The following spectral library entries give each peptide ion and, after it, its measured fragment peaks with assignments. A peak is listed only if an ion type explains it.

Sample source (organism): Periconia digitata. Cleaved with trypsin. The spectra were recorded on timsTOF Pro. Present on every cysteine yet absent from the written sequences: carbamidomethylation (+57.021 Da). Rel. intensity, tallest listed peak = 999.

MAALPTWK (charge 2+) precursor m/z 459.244
203.081 28 b2+
274.117 56 b3+
333.188 52 y2+
359.207 43 a4+
387.196 24 b4+
434.234 34 y3+
513.278 43 y4-H2O+
531.287 795 y4+
644.368 226 y5+
715.408 942 y6+
786.446 999 y7+
917.478 77 parent+
Confidence: 0.99

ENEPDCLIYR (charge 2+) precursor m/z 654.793
226.079 17 b2-H2O+
244.087 21 b2+
338.179 87 y2+
355.122 28 b3-H2O+
356.109 14 b3-NH3+
373.132 55 b3+
389.147 14 int. DCL
451.261 79 y3+
502.228 16 int. DCLI
564.339 72 y4+
724.377 102 y5+
727.230 21 b6-H2O+
745.228 11 b6+
839.401 112 y6+
858.329 13 b7+
936.456 999 y7+
954.387 22 b8-NH3+
971.403 10 b8+
1047.489 12 y8-H2O+
1065.498 141 y8+
Confidence: 0.99

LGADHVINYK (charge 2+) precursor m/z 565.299
381.150 16 int. GADH
424.213 51 y3+
444.732 11 y7++
466.239 20 a5+
494.229 50 b5+
537.296 49 y4+
593.300 98 b6+
636.366 86 y5+
706.380 89 b7+
773.422 42 y6+
792.428 11 a8+
820.425 114 b8+
888.447 46 y7+
959.497 121 y8+
983.488 52 b9+
1016.508 297 y9+
1129.588 999 parent+
Confidence: 0.99